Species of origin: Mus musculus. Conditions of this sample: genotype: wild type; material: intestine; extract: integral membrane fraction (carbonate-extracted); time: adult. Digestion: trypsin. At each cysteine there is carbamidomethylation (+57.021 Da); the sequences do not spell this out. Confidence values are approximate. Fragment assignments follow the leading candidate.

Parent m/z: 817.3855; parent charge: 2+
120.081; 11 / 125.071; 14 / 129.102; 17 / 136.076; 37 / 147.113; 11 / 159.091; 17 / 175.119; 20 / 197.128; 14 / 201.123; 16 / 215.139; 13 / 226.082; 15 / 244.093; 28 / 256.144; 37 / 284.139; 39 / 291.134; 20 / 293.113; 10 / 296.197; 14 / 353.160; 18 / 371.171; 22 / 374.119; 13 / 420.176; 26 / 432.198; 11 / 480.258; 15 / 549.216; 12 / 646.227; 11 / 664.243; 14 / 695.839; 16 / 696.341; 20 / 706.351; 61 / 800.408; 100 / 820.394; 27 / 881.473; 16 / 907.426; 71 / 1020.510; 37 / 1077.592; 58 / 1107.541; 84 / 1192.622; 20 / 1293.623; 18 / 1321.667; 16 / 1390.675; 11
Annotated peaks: 175.119 (y1 +R); 480.258 (y4 +AFS); 706.351 (y6 +PE); 820.394 (y7 +N); 907.426 (y8 +S); 1020.510 (y9 +L); 1107.541 (y10 +S); 1293.623 (y11 +W); 1390.675 (y12 +P); 695.839 (y12^2+); 244.093 (b2 +EN); 226.082 (b2-H2O); 201.123 (SL internal); 256.144 (PW-CO internal); 284.139 (PW internal); 353.160 (PWS-H2O internal); 371.171 (PWS internal); 120.081 (F immonium); 159.091 (W immonium); 696.341 (y12^2+ 13C)
Best hit: ENPWSLSNPEAFSR
Match confidence: high, 99%
PTMs: none; Calculated mass: 1632.7532 Da; Error: +2.0 ppm; Intensity explained: 57%; Species: Mus musculus; Neutral mass: 1632.756 Da; Residues whose order the peaks leave open: E1-N2, P9-E10, A11-S13